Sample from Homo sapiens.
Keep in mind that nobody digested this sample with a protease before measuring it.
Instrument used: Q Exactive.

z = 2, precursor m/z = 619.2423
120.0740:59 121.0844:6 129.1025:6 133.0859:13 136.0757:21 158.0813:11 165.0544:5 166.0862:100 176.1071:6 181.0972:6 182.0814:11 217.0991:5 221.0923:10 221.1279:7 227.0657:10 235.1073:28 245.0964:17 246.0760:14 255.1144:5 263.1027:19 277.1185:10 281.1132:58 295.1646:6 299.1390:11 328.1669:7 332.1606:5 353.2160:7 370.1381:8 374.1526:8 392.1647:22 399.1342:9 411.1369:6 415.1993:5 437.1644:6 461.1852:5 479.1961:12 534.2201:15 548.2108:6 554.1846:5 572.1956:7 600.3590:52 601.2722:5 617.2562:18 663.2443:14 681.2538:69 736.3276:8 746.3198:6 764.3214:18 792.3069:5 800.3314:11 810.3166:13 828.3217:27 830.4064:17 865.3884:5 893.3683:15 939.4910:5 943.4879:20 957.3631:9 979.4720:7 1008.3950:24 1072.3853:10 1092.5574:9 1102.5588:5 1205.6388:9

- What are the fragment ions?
  166.0862  y1
681.2538  b6
281.1132  y2
235.1073  FS internal
828.3217  b7
1008.3950  b9-CH4SO
392.1647  b3
263.1027  y2-H2O
617.2562  b6-CH4SO
764.3214  b7-CH4SO
245.0964  b2
893.3683  b8-CH4SO
534.2201  PFSSD internal
663.2443  b6-H2O
810.3166  b7-H2O
479.1961  b4
800.3314  a7
1072.3853  b9
277.1185  FE internal
957.3631  b8
374.1526  b3-H2O
328.1669  b3-CH4SO
437.1644  FSSD internal
181.0972  b2-CH4SO
548.2108  b5-H2O
217.0991  a2
332.1606  PFS internal
415.1993  b4-CH4SO
461.1852  b4-H2O

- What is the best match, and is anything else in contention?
  M(+15.99)PFSSDFEDF
Reliability: 99%
Not ruled out: none found

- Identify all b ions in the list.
  b2, b3, b4, b6, b7, b8 and b9.